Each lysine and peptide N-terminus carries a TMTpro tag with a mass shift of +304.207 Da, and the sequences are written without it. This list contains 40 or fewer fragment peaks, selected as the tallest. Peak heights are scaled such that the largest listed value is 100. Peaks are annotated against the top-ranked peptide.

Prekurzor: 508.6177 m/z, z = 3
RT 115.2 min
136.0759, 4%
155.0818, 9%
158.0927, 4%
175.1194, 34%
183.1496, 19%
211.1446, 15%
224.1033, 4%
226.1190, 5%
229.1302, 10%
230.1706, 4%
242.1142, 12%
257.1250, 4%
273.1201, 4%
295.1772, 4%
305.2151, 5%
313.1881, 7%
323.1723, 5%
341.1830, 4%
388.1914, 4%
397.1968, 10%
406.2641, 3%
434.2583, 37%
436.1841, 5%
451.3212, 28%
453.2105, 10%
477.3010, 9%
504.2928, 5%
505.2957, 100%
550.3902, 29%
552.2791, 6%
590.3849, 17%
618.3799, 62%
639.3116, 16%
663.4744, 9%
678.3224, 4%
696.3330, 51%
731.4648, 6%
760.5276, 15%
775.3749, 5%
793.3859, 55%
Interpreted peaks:
y1 +R	175.1194
y3 +YD	453.2105
y4 +V	552.2791
y5 +S	639.3116
y6 +G	696.3330
y7 +P	793.3859
y7++	397.1968
b1 +E	434.2583
b2 +A	505.2957
b3 +I	618.3799
b4 +I	731.4648
y1-NH3	158.0927
y2-NH3	273.1201
y3-NH3	436.1841
y6-H2O	678.3224
y7-H2O	775.3749
y7-H2O++	388.1914
a1	406.2641
a2	477.3010
a3	590.3849
internal-PG	155.0818
internal-IP-CO	183.1496
internal-IP	211.1446
internal-PGS-H2O	224.1033
internal-PGS	242.1142
internal-PGSV	341.1830
imm(Y)	136.0759
intact tag	305.2151
Interpretation: EAIIPGSVYDR, 99%
Chemical formula: C62[13C]7H111N15[15N]2O21
Bond coverage: 9 of 10
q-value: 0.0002
Source protein: Regulator of nonsense transcripts 1 (Upf1, Q9EPU0)
Organism: Mus musculus
Order not fixed by the main ion series: Y9-D10

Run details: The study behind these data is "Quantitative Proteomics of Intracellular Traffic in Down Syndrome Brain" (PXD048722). The biological material was derived from Mus musculus. Sample details: strain: Ts65Dn x B6C3F1 offspring; material: cerebral cortex synaptic fraction; extract: Triton-insoluble synaptic fraction. Enzymatic digestion was performed using trypsin. Spectra were acquired on Orbitrap Fusion.